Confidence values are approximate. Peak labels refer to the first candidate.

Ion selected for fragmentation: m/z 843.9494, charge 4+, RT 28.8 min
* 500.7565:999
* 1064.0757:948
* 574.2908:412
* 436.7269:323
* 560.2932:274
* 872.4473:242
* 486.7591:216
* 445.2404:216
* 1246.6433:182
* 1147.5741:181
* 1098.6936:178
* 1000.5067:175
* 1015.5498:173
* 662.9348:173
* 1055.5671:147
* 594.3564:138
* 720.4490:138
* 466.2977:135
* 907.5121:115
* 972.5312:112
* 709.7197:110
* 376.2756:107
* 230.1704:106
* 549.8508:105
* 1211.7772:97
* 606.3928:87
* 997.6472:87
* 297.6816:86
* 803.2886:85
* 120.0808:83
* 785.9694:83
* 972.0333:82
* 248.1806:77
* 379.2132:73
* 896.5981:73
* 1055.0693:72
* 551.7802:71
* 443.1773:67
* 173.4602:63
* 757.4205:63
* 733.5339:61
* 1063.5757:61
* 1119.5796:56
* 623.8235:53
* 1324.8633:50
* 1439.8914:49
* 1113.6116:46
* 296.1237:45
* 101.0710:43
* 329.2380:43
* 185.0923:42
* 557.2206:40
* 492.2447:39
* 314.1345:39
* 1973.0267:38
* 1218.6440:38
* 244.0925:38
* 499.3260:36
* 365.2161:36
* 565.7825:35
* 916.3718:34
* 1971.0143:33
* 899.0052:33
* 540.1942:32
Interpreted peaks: 376.2756 = y(1) +K[+229.1629], 733.5339 = y(2) +K[+229.1629], 896.5981 = y(3) +Y, 997.6472 = y(4) +T, 499.3260 = y(4)^2, 1098.6936 = y(5) +T, 549.8508 = y(5)^2, 1211.7772 = y(6) +L, 606.3928 = y(6)^2, 1324.8633 = y(7) +L, 662.9348 = y(7)^2, 1439.8914 = y(8) +D, 720.4490 = y(8)^2, 785.9694 = y(9)^2 +M, 907.5121 = y(11)^2 +EN, 972.0333 = y(12)^2 +E, 1015.5498 = y(13)^2 +S, 1064.0757 = y(14)^2 +P, 709.7197 = y(14)^3, 1113.6116 = y(15)^2 +V, 329.2380 = b(1) +[+229.1629]-V, 466.2977 = b(2) +H, 594.3564 = b(3) +Q, 297.6816 = b(3)^2, 757.4205 = b(4) +Y, 379.2132 = b(4)^2, 872.4473 = b(5) +D, 436.7269 = b(5)^2, 1000.5067 = b(6) +Q, 500.7565 = b(6)^2, 1147.5741 = b(7) +F, 574.2908 = b(7)^2, 1246.6433 = b(8) +V, 623.8235 = b(8)^2, 899.0052 = y(11)-NH3^2, 1055.0693 = y(14)-H2O^2, 1055.5671 = y(14)-NH3^2, 492.2447 = b(6)-NH3^2, 565.7825 = b(7)-NH3^2, 1119.5796 = a(7), 1218.6440 = a(8), 185.0923 = int PS, 244.0925 = int DQ, 296.1237 = int PSE-H2O, 314.1345 = int PSE, 443.1773 = int PSEE, 557.2206 = int PSEEN, 101.0710 = immonium Q, 120.0808 = immonium F, 230.1704 = whole tag, 972.5312 = y(12)^2 13C
Candidates: {"[+229.1629]-VHQYDQFVPSEENMDLLTTYK[+229.1629]K[+229.1629]": "high, 99%"}
Molecular formula: C144[13C]12H241N32[15N]3O45S
Calculated monoisotopic mass: 3371.7680 Da
Precursor mass error: +0.1 ppm
Bonds covered: 20 of 21
Organism: Homo sapiens
Neutral mass: 3371.768 Da
Order not shown by the fragments: E12-N13

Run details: Sample organism: Homo sapiens. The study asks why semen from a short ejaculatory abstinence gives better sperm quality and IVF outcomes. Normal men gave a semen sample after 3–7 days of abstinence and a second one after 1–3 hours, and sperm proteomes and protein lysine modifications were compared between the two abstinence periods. Experimental condition: material: sperm from semen; clinical group: normal. The protease used was trypsin. How were the spectra acquired? On Orbitrap Fusion, using HCD.